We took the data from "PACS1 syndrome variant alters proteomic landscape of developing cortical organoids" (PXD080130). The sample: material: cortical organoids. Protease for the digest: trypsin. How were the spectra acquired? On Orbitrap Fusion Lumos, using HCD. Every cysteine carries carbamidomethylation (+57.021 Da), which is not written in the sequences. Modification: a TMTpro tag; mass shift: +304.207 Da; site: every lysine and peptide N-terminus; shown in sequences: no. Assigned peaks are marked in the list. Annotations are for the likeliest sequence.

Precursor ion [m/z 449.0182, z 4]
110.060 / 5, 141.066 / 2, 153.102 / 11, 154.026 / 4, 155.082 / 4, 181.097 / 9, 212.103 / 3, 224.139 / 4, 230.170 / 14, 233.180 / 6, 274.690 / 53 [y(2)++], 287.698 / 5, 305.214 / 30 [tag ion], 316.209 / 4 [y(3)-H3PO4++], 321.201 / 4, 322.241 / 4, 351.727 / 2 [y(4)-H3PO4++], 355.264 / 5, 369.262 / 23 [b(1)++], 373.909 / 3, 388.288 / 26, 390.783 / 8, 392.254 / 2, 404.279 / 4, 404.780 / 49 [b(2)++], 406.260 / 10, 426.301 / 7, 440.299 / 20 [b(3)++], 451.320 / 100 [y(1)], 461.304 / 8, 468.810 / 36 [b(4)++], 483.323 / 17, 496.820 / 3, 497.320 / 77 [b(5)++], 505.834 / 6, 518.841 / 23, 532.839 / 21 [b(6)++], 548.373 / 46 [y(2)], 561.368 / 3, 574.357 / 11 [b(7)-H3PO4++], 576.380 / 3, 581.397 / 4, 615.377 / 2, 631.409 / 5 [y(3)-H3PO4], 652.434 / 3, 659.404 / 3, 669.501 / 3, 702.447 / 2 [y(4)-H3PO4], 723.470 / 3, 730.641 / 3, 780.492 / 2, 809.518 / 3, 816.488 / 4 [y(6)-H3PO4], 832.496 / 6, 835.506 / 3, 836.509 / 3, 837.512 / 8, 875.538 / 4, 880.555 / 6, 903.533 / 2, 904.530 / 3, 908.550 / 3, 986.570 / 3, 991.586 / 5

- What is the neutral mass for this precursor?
  In daltons, 1792.044, from (m/z − 1.00728) × 4.

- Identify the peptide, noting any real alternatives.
  KAAGGAT[Phospho]PK (99%)

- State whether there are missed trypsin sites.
  The sequence shows 1: after K1.

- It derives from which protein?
  Histone H1.2 (H1-2, P16403), residues 140 to 148.